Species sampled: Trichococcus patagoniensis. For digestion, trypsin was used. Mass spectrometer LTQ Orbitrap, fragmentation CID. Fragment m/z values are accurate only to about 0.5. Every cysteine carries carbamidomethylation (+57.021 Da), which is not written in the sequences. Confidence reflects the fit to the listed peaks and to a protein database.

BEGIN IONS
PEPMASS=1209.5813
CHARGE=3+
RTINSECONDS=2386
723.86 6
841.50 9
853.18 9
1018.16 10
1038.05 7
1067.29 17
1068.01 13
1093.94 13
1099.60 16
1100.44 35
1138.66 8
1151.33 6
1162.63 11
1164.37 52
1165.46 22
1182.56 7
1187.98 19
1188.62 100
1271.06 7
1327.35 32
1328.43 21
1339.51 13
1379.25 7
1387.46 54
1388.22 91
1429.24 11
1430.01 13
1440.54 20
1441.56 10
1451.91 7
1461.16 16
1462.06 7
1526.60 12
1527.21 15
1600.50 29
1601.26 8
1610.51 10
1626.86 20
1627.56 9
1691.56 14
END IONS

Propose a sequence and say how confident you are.
AAADVFMM(ox)PHDQVGQMAEAGLLYPNTKYADEVK
Confidence: good, 85%
Runners-up: AAADVFM(ox)MPHDQVGQMAEAGLLYPNTKYADEVK (speculative, 10%)

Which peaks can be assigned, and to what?
mz,ion
841.50,y15^2 or y23-18^3
853.18,b8
1018.16,y27^3
1067.29,y9
1093.94,b21^2
1099.60,y20^2
1100.44,y29^3
1138.66,y30^3
1164.37,y10
1165.46,y10 13C
1271.06,y23^2
1327.35,y11
1328.43,y11 13C
1339.51,y24^2
1387.46,y25^2
1388.22,b26^2
1429.24,b13
1440.54,y12
1441.56,y12 13C
1461.16,y26^2
1527.21,y27^2
1600.50,y28^2
1610.51,y14
1626.86,b30^2
1691.56,b31^2